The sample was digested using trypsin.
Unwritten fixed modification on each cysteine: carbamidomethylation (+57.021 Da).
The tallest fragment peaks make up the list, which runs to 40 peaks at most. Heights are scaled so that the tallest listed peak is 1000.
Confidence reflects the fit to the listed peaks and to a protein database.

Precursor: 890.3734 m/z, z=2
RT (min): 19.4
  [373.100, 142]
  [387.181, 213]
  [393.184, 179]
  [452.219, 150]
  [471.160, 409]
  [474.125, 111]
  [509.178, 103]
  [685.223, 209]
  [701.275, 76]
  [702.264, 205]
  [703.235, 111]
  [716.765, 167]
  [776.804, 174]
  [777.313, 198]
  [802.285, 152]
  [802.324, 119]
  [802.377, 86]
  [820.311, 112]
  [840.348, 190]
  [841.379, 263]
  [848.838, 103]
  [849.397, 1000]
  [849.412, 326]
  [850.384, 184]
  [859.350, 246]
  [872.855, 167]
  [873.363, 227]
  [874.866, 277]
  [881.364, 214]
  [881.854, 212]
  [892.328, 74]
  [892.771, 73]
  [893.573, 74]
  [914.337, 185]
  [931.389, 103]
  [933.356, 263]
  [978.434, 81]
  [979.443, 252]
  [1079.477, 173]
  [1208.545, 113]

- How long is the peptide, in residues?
  Residues: 13.

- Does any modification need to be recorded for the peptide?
  Affirmative: phosphorylation on Y3.

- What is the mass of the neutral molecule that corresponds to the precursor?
  It is 1778.732 Da, since (m/z − 1.00728) × 2 gives that value.

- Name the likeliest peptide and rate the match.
  1) VQY[+79.9663]TETEPYHNYR | confident

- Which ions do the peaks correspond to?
  452.219 y3 | 849.397 y6 | 978.434 y7 | 1079.477 y8 | 1208.545 y9 | 776.804 y11++ | 471.160 b3 | 802.285 b6 | 841.379 precursor-H3PO4++ | 881.364 precursor-H2O++ | 881.854 precursor-NH3++ | 474.125 internal Y[+79.9663]TE

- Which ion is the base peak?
  m/z 849.397 is labelled y6, which refers to the last 6 residues (PYHNYR), charge 1+.

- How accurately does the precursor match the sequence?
  Since the calculated m/z is 890.3723, the error works out to +1.2 ppm.

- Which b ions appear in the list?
  b3 and b6.